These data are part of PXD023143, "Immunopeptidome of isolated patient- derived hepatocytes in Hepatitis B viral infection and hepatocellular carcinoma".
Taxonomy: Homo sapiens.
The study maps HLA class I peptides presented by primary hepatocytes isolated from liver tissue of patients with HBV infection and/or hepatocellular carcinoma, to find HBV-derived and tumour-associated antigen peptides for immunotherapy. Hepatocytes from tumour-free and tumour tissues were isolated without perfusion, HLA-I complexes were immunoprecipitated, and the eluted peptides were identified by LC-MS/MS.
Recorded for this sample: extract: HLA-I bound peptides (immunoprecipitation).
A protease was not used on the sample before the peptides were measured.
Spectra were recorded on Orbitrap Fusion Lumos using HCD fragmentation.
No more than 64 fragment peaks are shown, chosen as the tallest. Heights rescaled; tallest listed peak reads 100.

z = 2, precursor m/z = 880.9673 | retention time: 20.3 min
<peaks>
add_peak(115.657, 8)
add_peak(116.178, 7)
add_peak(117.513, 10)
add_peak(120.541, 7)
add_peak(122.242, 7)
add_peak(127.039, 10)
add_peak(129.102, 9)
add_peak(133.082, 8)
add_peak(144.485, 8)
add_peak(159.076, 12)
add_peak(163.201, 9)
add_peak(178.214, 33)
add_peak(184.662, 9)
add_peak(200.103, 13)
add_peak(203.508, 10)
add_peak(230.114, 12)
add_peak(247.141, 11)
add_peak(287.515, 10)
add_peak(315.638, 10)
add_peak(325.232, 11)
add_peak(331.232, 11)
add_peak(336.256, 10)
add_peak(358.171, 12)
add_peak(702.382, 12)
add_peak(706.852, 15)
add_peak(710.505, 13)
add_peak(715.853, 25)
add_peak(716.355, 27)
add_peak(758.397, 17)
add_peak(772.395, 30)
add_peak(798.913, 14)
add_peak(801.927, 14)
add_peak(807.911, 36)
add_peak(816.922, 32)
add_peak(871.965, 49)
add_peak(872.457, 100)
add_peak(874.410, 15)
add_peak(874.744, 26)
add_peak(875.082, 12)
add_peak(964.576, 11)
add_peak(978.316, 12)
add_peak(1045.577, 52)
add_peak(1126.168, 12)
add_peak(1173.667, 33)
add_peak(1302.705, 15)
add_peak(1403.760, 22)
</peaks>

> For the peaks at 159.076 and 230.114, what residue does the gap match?
Peak-to-peak difference 71.038; matches alanine (A), residue mass 71.037.

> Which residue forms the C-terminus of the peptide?
The residue is lysine (K).

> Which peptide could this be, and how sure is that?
{"SAAQTEKGGRTQSQLAK": "99%"}

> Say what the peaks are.
129.10: y1-H2O+; 159.08: b2+; 200.10: AQ internal; 230.11: b3+; 331.23: y3+; 358.17: b4+; 702.38: y13++; 706.85: b14-H2O++; 715.85: b14++; 716.36: b7+; 758.40: y7-NH3+; 772.40: b15++; 798.91: b16-H2O++; 801.93: y15++; 807.91: b16++; 871.97: precursor-H2O++; 872.46: precursor-NH3++; 1045.58: y10+; 1173.67: y11+; 1302.71: y12+; 1403.76: y13+

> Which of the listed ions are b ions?
b2, b3, b4, b7, b14, b15 and b16.

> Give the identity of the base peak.
At m/z 872.457: precursor-NH3++, corresponding to the whole peptide after loss of ammonia.

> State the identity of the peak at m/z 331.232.
mz=331.232; ion=y3+; description=the last 3 residues (LAK), charge 1+